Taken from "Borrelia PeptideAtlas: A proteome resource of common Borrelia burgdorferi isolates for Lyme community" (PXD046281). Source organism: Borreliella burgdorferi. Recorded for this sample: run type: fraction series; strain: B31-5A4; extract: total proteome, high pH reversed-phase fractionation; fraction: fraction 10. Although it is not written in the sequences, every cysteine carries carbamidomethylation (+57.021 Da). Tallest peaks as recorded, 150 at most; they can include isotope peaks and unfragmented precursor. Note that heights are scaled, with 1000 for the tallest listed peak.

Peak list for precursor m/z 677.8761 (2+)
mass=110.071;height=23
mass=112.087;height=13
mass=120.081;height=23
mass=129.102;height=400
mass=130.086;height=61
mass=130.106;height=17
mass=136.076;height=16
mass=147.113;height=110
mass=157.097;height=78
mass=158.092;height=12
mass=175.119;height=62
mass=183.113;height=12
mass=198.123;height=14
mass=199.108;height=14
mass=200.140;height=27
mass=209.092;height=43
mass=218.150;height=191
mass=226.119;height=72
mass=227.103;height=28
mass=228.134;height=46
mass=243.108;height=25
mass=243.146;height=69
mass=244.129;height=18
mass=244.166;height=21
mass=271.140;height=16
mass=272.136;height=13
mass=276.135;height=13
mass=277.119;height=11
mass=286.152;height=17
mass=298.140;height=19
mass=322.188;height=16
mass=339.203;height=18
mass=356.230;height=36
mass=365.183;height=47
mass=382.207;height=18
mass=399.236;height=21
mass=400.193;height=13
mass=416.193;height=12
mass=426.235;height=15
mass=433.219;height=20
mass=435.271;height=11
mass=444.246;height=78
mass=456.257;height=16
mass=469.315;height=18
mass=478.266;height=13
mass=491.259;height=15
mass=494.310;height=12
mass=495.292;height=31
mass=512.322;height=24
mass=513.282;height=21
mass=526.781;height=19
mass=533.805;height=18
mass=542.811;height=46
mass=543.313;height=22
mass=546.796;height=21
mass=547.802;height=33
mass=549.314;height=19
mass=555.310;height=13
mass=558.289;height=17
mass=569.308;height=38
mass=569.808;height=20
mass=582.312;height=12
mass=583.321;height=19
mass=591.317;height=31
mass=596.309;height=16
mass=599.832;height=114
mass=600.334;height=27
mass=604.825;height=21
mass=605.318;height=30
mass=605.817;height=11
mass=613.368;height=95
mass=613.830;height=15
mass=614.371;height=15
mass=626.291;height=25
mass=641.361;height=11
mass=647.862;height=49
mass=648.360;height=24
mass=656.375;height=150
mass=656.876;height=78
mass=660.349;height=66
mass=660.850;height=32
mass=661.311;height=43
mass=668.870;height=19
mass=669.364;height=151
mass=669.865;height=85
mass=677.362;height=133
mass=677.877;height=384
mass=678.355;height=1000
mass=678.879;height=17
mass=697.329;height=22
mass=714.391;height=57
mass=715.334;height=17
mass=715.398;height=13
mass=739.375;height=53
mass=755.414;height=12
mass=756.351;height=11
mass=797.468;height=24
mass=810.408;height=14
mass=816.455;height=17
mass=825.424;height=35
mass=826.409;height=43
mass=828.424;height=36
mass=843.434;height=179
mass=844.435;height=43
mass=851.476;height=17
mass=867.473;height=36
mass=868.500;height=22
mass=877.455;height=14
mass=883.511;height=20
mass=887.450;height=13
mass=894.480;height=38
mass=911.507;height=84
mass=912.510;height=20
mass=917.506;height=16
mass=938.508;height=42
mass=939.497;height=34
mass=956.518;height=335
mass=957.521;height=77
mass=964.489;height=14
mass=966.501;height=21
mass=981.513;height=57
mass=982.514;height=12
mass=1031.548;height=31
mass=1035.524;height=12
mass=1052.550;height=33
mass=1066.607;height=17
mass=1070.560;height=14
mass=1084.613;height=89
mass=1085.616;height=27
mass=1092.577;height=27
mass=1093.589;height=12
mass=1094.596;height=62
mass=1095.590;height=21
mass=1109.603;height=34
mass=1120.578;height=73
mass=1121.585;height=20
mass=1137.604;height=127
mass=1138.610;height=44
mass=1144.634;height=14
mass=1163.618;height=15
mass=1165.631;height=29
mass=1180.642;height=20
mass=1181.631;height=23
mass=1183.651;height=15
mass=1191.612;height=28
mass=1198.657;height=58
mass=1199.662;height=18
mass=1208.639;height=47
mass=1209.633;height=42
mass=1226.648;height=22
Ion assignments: y1+ 147.11 | y2+ 218.15 | y4+ 444.25 | y5+ 558.29 | y6+ 714.39 | y7+ 843.43 | y8+ 956.52 | y9+ 1084.61 | y9++ 542.81 | b3+ 399.24 | b4+ 512.32 | b5+ 641.36 | b6+ 797.47 | b7+ 911.51 | b7++ 456.26 | b9+ 1137.60 | b9++ 569.31 | b10+ 1208.64 | b10++ 604.83 | y1-H2O+ 129.10 | y1-NH3+ 130.09 | y2-H2O+ 200.14 | y4-H2O+ 426.24 | y5-NH3++ 271.14 | y7-H2O+ 825.42 | y7-NH3+ 826.41 | y8-H2O+ 938.51 | y8-NH3+ 939.50 | y9-H2O+ 1066.61 | y9-H2O++ 533.81 | y10-H2O+ 1181.63 | y10-H2O++ 591.32 | b3-NH3+ 382.21 | b4-H2O+ 494.31 | b4-NH3+ 495.29 | b7-NH3+ 894.48 | b9-NH3+ 1120.58 | b10-NH3+ 1191.61 | b10-NH3++ 596.31 | a5+ 613.37 | a7+ 883.51 | a9+ 1109.60 | a10+ 1180.64 | precursor-H2O++ 668.87 | precursor-NH3++ 669.36 | precursor++ 677.88 | int. PE-CO 199.11 | int. PE-H2O 209.09 | int. PE 227.10 | int. N[Deamidated]K 244.13 | int. ER 286.15 | int. PEA 298.14 | int. ERN 400.19 | int. IERN 513.28 | imm. R-NH3 112.09 | y1-H2O+ isotope 130.11 | y9++ isotope 543.31 | b9++ isotope 569.81 | b10++ isotope 605.32 | b10++ 2nd isotope 605.82 | a5+ isotope 614.37 | precursor-NH3++ isotope 669.87 | y6+ isotope 715.40 | y7+ isotope 844.44 | b7+ isotope 912.51 | y8+ isotope 957.52 | y9+ isotope 1085.62 | b9-NH3+ isotope 1121.59 | b9+ isotope 1138.61 | b10+ isotope 1209.63
Likeliest peptide: [Acetyl]-IN[Deamidated]KIERNPEAK (0.90)
Modifications: acetylation on the N-terminus and deamidation on N2 | Calculated mass: 1353.7252 Da | Precursor mass error: +9.2 ppm | Share of listed intensity explained: 53% | Bond coverage: 8 of 10 | Measured neutral mass: 1353.738 Da | Order taken from the database: I1-N2, P8-E9